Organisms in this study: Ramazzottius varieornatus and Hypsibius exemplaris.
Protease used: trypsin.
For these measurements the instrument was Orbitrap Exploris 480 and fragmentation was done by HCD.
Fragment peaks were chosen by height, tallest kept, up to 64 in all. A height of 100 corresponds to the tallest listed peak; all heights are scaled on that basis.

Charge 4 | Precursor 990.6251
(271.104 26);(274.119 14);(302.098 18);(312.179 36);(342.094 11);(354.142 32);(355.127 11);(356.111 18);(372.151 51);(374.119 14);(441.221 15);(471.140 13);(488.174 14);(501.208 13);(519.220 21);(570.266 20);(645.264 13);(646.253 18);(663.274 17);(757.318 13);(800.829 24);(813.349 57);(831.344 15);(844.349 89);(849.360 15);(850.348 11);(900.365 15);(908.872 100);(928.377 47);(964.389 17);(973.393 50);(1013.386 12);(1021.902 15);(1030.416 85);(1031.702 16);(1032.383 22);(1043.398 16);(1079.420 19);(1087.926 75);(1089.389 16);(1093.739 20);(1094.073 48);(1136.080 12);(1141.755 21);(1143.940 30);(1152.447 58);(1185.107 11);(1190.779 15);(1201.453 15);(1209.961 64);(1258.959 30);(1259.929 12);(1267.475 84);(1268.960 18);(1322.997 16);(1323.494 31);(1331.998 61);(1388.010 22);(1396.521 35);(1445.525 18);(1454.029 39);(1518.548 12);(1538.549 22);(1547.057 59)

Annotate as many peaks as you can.
312.179 -> y2 +HR, 441.221 -> y3 +E, 570.266 -> y4 +E, 813.349 -> y6 +NE, 928.377 -> y7 +D, 1043.398 -> y8 +D, 372.151 -> y9+++ +A, 757.318 -> y12++ +NRE, 800.829 -> y13++ +S, 844.349 -> y14++ +S, 908.872 -> y15++ +E, 973.393 -> y16++ +E, 1030.416 -> y17++ +N, 1087.926 -> y18++ +D, 1152.447 -> y19++ +E, 1209.961 -> y20++ +D, 1267.475 -> y21++ +D, 1331.998 -> y22++ +E, 1396.521 -> y23++ +E, 1454.029 -> y24++ +D, 1518.548 -> y25++ +E, 1547.057 -> y26++ +G, 1093.739 -> y27+++ +W, 1141.755 -> y29+++ +GS, 1190.779 -> y30+++ +F, 900.365 -> y15-NH3++, 964.389 -> y16-H2O++, 1021.902 -> y17-NH3++, 1079.420 -> y18-NH3++, 1143.940 -> y19-NH3++, 1201.453 -> y20-NH3++, 1258.959 -> y21-NH3++, 1322.997 -> y22-H2O++, 1323.494 -> y22-NH3++, 1388.010 -> y23-NH3++, 1445.525 -> y24-NH3++, 1538.549 -> y26-NH3++, 271.104 -> b3-H2O, 519.220 -> b5-H2O, 663.274 -> b7-H2O, 849.360 -> b8-H2O, 274.119 -> int. SW, 302.098 -> int. GED, 356.111 -> int. EDE-H2O, 374.119 -> int. EDE, 488.174 -> int. WGED, 1094.073 -> y27+++ iso1

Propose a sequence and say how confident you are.
NSSTFGSWGEDEEDDEDNEESSNREADDNEEEHR
Confidence: firm

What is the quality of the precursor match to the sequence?
Calc. m/z 990.6239, error +1.2 ppm.